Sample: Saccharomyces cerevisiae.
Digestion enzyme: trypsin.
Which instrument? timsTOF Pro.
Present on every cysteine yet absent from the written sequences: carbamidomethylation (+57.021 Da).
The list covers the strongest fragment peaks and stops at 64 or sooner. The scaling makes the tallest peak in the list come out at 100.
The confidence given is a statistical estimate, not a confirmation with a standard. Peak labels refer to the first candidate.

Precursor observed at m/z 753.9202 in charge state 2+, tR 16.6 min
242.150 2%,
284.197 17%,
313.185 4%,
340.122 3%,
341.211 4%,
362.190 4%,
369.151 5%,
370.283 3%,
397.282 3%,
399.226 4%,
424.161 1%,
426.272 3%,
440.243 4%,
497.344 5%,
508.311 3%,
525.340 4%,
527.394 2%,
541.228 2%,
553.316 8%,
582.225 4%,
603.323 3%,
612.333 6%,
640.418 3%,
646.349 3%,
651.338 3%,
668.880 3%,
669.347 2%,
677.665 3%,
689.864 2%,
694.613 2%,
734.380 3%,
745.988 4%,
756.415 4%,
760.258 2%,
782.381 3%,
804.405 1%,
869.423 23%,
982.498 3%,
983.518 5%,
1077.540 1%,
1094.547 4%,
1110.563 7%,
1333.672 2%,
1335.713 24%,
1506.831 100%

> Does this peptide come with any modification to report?
None.

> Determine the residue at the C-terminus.
Arginine, R.

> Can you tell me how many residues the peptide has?
Residues: 13.

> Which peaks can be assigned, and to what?
y(4)+	553.316
y(6)+ +ND	782.381
y(7)+ +S	869.423
y(8)+ +L	982.498
y(9)+ +Q	1110.563
y(10)++ +I	612.333
y(11)++ +L	668.880
b(3)+ +IGL	284.197
b(4)+ +I	397.282
b(5)+ +Q	525.340
y(10)-H2O++	603.323
b(5)-NH3+	508.311
a(5)+	497.344
precursor+	1506.831

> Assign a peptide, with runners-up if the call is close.
IGLIQLSNDQHLR (secure)